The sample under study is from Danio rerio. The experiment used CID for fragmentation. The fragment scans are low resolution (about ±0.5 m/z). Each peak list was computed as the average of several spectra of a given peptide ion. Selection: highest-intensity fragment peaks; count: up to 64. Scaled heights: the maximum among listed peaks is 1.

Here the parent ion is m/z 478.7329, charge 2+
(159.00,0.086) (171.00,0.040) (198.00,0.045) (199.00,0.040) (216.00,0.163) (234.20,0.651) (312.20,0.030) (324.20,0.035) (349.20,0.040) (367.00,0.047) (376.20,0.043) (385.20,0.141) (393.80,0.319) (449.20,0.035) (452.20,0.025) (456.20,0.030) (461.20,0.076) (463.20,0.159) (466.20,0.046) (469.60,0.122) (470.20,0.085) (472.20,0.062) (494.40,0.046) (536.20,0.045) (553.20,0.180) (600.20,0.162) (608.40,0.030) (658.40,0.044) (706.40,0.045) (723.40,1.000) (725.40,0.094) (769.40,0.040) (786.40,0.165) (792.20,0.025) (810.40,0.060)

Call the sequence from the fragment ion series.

The precursor's neutral mass is 955.451 Da, given m/z 478.7329 and charge 2+.

The y series goes from the C-terminus, and its starting value is water plus a proton (19.018):
y2 234.20: +215.18 = a gap consistent with K/Q + S, or N + T
y3 349.20: +115.00 = D
y4 463.20: +114.00 = N
y5 600.20: +137.00 = H
y6 786.40: +186.20 = W
From the last y ion to the whole peptide (MH+): 170.06 = a gap consistent with A + V, or G + L/I

b-ion ladder, read starting at the N-terminus, from a single proton (1.007):
b 494.40: +493.39 = a gap of unknown composition
b 608.40: +114.00 = N
b 723.40: +115.00 = D
b 810.40: +87.00 = S
What remains between the final b ion and the whole peptide (MH+, less water)? 128.05 = K/Q

Putting the steps together: (170.06 Da)WHNDS(K/Q). This is not a full sequence.

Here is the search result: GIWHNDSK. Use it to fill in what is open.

GI weighs 170.106, for the gap of 170.06.
Its calculated mass is 955.451 Da, and the precursor gives 955.451.

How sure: near certain
Fragment annotation: 723.40 [b_6] | 234.20 [y_2] | 393.80 [y_6^2+] | 786.40 [y_6] | 600.20 [y_5] | 463.20 [y_4] | 469.60 [prec-18^2+] | 159.00 [imm(W)] | 810.40 [b_7] | 494.40 [b_4] | 706.40 [b_6-17] | 349.20 [y_3] | 769.40 [y_6-17] | 608.40 [b_5]